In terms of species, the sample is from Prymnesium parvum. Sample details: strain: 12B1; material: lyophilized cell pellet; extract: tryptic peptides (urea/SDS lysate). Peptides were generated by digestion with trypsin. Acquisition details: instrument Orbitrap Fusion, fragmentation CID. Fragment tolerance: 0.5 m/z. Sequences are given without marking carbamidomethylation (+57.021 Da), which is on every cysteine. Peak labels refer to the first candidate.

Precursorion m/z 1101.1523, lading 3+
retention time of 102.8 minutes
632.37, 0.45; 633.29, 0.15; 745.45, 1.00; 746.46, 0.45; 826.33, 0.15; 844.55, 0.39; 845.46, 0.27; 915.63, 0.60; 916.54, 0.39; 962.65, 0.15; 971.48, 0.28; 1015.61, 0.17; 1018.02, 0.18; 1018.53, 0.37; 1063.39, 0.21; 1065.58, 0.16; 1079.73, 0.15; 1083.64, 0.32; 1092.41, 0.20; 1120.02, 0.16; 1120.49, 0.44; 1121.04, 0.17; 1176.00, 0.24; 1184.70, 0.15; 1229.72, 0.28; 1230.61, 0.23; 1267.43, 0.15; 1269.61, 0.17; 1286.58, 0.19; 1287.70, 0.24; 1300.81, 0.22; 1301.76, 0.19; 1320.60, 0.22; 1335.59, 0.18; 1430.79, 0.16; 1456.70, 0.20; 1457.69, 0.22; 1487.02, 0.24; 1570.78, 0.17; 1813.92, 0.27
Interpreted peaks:
1079.73	y11
844.55	y18++
1018.02	y21++ +NMT
1120.02	y23++ +GF
1320.60	y26++ +CLQ
1487.02	y29++ +GCD
1063.39	b9
1267.43	b11 +GF
1092.41	a10
Best candidate: EAEGCDCLQGFNMTHSLGGGTGSGM[+15.9949]GTLLISK (confidence 45%); alternatively EAEGCDCLQGFNM[+15.9949]THSLGGGTGSGMGTLLISK (confidence 45%)
Neutral mass: 3300.435 Da